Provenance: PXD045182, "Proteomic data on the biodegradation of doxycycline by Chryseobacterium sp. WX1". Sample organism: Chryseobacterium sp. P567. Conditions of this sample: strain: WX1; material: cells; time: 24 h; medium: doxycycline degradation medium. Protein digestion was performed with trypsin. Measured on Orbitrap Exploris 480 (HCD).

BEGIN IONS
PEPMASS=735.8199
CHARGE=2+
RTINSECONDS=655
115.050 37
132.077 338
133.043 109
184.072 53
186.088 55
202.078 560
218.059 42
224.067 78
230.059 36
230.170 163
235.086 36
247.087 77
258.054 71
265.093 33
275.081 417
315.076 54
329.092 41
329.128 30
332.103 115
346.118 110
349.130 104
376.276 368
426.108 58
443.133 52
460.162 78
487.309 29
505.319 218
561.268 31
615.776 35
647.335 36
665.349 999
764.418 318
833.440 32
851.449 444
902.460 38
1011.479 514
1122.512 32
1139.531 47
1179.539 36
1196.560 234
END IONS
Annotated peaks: y_1+ at 376.276; y_2+ at 505.319; y_3+ at 665.349; y_4+ at 764.418; y_5+ at 851.449; y_6+ at 1011.479; y_7+ at 1139.531; y_8+ at 1196.560; b_2+ at 275.081; b_3+ at 332.103; b_4+ at 460.162; y_2-H2O+ at 487.309; y_3-H2O+ at 647.335; y_5-H2O+ at 833.440; y_7-NH3+ at 1122.512; y_7-H2O++ at 561.268; y_8-NH3+ at 1179.539; b_2-NH3+ at 258.054; b_3-NH3+ at 315.076; b_4-NH3+ at 443.133; a_2+ at 247.087; GQ internal at 186.088; C[+57.0215]G internal at 218.059; C[+57.0215]GQ internal at 346.118; Imm-C(cam) at 133.043; cleaved tag at 230.170
Peptide matches:
- NC[+57.0215]GQC[+57.0215]SVC[+57.0215]EK[+229.1629], 0.99
Modifications: carbamidomethylation on C2, carbamidomethylation on C5, carbamidomethylation on C8 and a TMT 6/10/11-plex tag on K10
Elemental formula: C53[13C]4H96N17[15N]O21S3
Mass error: -0.8 ppm
Bonds covered: 8 of 9
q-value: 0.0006
Order not shown by the fragments: N1-C2